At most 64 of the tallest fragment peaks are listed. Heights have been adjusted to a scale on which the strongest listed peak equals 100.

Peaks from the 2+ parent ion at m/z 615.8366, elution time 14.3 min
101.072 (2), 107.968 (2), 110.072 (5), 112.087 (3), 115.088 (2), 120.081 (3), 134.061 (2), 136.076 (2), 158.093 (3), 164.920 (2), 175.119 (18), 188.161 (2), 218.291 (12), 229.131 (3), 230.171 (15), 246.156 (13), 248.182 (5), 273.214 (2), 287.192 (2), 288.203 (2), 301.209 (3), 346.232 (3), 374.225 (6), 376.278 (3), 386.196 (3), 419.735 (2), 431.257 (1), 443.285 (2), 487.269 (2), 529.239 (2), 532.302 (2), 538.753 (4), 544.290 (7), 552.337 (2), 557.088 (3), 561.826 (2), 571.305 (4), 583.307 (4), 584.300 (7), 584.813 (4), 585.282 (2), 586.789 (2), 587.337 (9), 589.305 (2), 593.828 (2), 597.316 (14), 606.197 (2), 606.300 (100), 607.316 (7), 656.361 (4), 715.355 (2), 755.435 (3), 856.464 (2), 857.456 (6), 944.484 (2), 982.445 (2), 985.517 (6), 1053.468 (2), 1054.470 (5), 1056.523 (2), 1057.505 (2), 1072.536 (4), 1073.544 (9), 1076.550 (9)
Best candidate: (+229.16)-GSPANVTEAR (prob. 99%)
Mods: a TMT 6/10/11-plex tag on the N-terminus; Calculated monoisotopic mass: 1229.6567 Da; Mass error: +1.6 ppm; Intensity explained: 27%; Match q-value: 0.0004; Source protein: Phospholipid phosphatase 2 (Plpp2, Q8K593); Protein positions: 151-160; Protein's organism: Rattus norvegicus; Precursor neutral mass: 1229.659 Da; Order not fixed by the main ion series: P3-N5
Fragment matches:
  175.119 y1
  246.156 y2
  857.456 y8
  944.484 y9
  287.192 b1
  374.225 b2
  656.361 b5
  755.435 b6
  856.464 b7
  985.517 b8
  158.093 y1-NH3
  229.131 y2-NH3
  346.232 a2
  443.285 a3
  607.316 p-NH3++
  112.087 imm R-NH3
  230.171 whole tag

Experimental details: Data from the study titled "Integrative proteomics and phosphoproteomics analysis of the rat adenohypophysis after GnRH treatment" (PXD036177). Taxon: Rattus norvegicus. Conditions of this sample: material: adenohypophysis; multiplexed conditions: negative control and GnRH (gonadorelin) treated. Proteolytic enzyme: trypsin. Spectra were recorded on Q Exactive HF using HCD fragmentation.